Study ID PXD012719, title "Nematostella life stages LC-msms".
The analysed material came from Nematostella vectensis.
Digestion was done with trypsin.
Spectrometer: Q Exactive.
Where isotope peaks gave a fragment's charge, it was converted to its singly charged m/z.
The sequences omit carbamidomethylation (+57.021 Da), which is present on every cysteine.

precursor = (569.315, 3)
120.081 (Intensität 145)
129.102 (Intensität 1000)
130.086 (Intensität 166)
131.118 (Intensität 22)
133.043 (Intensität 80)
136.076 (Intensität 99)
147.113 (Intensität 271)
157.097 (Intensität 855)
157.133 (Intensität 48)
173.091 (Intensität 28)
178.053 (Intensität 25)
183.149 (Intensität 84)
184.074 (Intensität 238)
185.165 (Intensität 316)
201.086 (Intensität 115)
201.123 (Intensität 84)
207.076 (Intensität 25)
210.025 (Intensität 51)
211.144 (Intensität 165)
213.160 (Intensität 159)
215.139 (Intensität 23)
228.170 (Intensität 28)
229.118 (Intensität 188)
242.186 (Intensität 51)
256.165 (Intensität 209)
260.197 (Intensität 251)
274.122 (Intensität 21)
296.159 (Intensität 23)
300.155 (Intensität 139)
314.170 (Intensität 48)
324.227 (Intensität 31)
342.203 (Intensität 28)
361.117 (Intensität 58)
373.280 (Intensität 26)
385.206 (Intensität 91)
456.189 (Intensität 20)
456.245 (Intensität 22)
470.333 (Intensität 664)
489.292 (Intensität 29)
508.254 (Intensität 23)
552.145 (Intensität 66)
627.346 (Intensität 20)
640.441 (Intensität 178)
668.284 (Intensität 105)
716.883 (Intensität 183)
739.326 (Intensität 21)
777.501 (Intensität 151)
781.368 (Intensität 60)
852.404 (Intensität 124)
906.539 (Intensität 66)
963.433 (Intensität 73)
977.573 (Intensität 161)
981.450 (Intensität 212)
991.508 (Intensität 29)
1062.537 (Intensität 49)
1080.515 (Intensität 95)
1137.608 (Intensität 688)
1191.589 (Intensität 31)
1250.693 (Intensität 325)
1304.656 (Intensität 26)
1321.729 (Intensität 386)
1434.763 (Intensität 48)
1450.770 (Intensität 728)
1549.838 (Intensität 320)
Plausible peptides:
1) [Carbamyl]-LVEALCAEHGIPLLK, good, 85%
Modifications: carbamylation on the N-terminus | Formula: C76H128N20O22S | Explained intensity: 78% | Protein match: 40S ribosomal protein S12 (NEMVEDRAFT_v1g171532, A7SK96) | Location: 71-85 | Neutral mass: 1704.923 Da | Residues whose order the peaks leave open: G10-I11
What each peak is:
120.081 (Intensität 145) n/a
129.102 (Intensität 1000) a1
130.086 (Intensität 166) y1-NH3
131.118 (Intensität 22) n/a
133.043 (Intensität 80) immonium C(cam)
136.076 (Intensität 99) n/a
147.113 (Intensität 271) y1
157.097 (Intensität 855) b1
157.133 (Intensität 48) n/a
173.091 (Intensität 28) int. EA-CO
178.053 (Intensität 25) n/a
183.149 (Intensität 84) int. IP-CO
184.074 (Intensität 238) n/a
185.165 (Intensität 316) n/a
201.086 (Intensität 115) int. EA
201.123 (Intensität 84) int. VE-CO
207.076 (Intensität 25) n/a
210.025 (Intensität 51) n/a
211.144 (Intensität 165) int. IP
213.160 (Intensität 159) n/a
215.139 (Intensität 23) n/a
228.170 (Intensität 28) a2
229.118 (Intensität 188) int. VE
242.186 (Intensität 51) y2-H2O
256.165 (Intensität 209) b2
260.197 (Intensität 251) y2
274.122 (Intensität 21) int. LC
296.159 (Intensität 23) int. EAL-H2O
300.155 (Intensität 139) int. VEA
314.170 (Intensität 48) int. EAL
324.227 (Intensität 31) int. IPL
342.203 (Intensität 28) n/a
361.117 (Intensität 58) int. CAE
373.280 (Intensität 26) y3
385.206 (Intensität 91) b3
456.189 (Intensität 20) n/a
456.245 (Intensität 22) b4
470.333 (Intensität 664) y4
489.292 (Intensität 29) y9++
508.254 (Intensität 23) n/a
552.145 (Intensität 66) n/a
627.346 (Intensität 20) n/a
640.441 (Intensität 178) y6
668.284 (Intensität 105) n/a
716.883 (Intensität 183) y13-H2O++
739.326 (Intensität 21) n/a
777.501 (Intensität 151) y7
781.368 (Intensität 60) n/a
852.404 (Intensität 124) n/a
906.539 (Intensität 66) y8
963.433 (Intensität 73) n/a
977.573 (Intensität 161) y9
981.450 (Intensität 212) n/a
991.508 (Intensität 29) n/a
1062.537 (Intensität 49) n/a
1080.515 (Intensität 95) n/a
1137.608 (Intensität 688) y10
1191.589 (Intensität 31) n/a
1250.693 (Intensität 325) y11
1304.656 (Intensität 26) n/a
1321.729 (Intensität 386) y12
1434.763 (Intensität 48) n/a
1450.770 (Intensität 728) y13
1549.838 (Intensität 320) y14